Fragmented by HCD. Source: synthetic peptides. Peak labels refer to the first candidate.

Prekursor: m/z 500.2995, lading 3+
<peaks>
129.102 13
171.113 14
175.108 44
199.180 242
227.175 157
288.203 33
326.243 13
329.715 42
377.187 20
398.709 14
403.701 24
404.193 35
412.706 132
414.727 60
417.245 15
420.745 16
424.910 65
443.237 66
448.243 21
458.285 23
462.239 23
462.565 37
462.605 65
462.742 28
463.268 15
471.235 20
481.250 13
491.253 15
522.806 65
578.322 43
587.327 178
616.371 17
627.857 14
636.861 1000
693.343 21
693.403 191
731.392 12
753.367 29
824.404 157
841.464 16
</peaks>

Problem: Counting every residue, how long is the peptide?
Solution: Its length is 12 residues.

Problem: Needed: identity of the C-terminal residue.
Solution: R, arginine.

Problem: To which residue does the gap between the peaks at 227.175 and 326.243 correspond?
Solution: The match is valine (V): gap 99.068, residue mass 99.068.

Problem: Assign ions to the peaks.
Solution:
m/z 199.180: a2
m/z 227.175: b2
m/z 288.203: y2
m/z 326.243: b3
m/z 329.715: y5++
m/z 417.245: y3
m/z 424.910: y10+++
m/z 458.285: y7++
m/z 462.605: y11+++
m/z 522.806: y8++
m/z 578.322: y9-H2O++
m/z 587.327: y9++
m/z 627.857: y10-H2O++
m/z 636.861: y10++
m/z 693.403: y11++
m/z 841.464: b7

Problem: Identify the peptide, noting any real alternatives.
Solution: LLVEEKELKEIR
ID confidence: 99%